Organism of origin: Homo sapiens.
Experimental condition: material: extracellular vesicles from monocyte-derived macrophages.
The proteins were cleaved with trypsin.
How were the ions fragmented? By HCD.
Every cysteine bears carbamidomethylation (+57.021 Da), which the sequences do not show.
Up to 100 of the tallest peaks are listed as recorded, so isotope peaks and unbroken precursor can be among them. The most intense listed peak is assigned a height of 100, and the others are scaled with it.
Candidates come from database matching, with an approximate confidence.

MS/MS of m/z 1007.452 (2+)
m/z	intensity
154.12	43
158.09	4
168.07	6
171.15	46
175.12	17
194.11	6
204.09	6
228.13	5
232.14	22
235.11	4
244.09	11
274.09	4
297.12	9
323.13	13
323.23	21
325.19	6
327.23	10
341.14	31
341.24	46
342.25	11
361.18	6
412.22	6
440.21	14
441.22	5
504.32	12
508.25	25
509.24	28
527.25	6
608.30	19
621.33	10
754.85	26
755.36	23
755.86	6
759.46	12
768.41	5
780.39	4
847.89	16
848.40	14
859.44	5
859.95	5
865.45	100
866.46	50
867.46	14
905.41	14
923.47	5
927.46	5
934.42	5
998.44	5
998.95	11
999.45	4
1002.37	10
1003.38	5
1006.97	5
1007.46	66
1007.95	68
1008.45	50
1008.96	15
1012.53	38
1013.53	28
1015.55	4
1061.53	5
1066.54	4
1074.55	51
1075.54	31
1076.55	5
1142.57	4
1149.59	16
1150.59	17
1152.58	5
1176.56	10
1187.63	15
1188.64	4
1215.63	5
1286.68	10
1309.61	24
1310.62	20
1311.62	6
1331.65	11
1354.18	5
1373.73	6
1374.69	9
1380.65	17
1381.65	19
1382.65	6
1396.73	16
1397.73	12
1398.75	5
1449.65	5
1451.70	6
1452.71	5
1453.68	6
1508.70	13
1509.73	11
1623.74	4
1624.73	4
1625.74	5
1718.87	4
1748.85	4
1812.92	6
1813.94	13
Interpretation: FGN[Deamidated]ADGAACHFPFIFEGR
Conf.: 0.99
Matched intensity: 40% | Protein match: Matrix metalloproteinase-9 (MMP9, P14780) | Position in protein: 222-239 | Protein's organism: Homo sapiens | Neutral mass: 2012.889 Da | Residues whose order the peaks leave open: F1-G2
Annotated peaks: 865.45 -> y7, 866.46 -> y7 isotope, 1012.53 -> y8, 1013.53 -> y8 isotope, 754.85 -> y13^2, 508.25 -> y4, 1309.61 -> y10, 755.36 -> y13^2 isotope, 232.14 -> y2, 1310.62 -> y10 isotope, 1381.65 -> y11 isotope, 1150.59 -> y9 isotope, 175.12 -> y1, 1380.65 -> y11, 1149.59 -> y9, 847.89 -> y15^2, 905.41 -> y16^2, 1508.70 -> y13, 998.95 -> parent-NH3^2, 244.09 -> internal GN[Deamidated]A, 621.33 -> y5, 1002.37 -> b10, 1451.70 -> y12, 755.86 -> y13^2 2nd isotope, 361.18 -> y3, 1311.62 -> y10 2nd isotope, 1382.65 -> y11 2nd isotope, 1452.71 -> y12 isotope, 1625.74 -> y14 2nd isotope, 1003.38 -> b10 isotope, 998.44 -> parent-H2O^2, 768.41 -> y6, 999.45 -> parent-NH3^2 isotope, 1624.73 -> y14 isotope, 1623.74 -> y14, 158.09 -> y1-NH3